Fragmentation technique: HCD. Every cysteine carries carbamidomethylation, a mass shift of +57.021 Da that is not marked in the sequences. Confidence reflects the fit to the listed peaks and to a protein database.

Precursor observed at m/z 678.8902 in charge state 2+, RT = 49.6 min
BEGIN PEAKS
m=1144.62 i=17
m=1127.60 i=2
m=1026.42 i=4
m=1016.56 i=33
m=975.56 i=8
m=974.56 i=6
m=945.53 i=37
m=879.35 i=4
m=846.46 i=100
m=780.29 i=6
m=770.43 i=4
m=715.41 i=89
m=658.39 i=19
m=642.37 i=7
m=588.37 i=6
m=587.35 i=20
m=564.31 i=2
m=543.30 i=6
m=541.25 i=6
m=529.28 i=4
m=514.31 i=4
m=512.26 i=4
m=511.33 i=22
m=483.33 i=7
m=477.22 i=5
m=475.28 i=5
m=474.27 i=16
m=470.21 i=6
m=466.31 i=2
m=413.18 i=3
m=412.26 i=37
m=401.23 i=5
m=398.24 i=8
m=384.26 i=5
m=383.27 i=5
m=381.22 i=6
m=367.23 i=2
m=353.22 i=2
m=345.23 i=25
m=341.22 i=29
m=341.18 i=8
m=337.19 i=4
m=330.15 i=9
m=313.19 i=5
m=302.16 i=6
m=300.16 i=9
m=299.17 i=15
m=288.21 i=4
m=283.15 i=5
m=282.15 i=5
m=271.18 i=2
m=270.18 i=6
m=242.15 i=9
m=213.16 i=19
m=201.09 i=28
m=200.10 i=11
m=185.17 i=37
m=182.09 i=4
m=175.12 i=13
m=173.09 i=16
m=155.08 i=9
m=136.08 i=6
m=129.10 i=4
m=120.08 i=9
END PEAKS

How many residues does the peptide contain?
Peptide length = 13 residues.

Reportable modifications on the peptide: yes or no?
Nope.

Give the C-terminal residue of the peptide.
Arginine (R).

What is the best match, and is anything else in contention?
{"VIQAVMGALEGLR": "very strong, 99%"}

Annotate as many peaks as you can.
175.12 is y(1), 185.17 is a(2), 200.10 is QA internal, 213.16 is b(2), 242.15 is IQ internal, 271.18 is y(2)-NH3, 282.15 is LEG-H2O internal, 288.21 is y(2), 299.17 is QAV internal, 300.16 is LEG internal, 302.16 is AVM internal, 313.19 is IQA internal, 341.22 is b(3), 345.23 is y(3), 384.26 is a(4), 412.26 is b(4), 474.27 is y(4), 483.33 is a(5), 511.33 is b(5), 587.35 is y(5), 642.37 is b(6), 658.39 is y(6), 715.41 is y(7), 770.43 is b(8), 846.46 is y(8), 945.53 is y(9), 1016.56 is y(10), 1127.60 is y(11)-NH3, 1144.62 is y(11)

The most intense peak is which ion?
Peak m/z 846.46 -> y(8): the last 8 residues (MGALEGLR), charge 1+.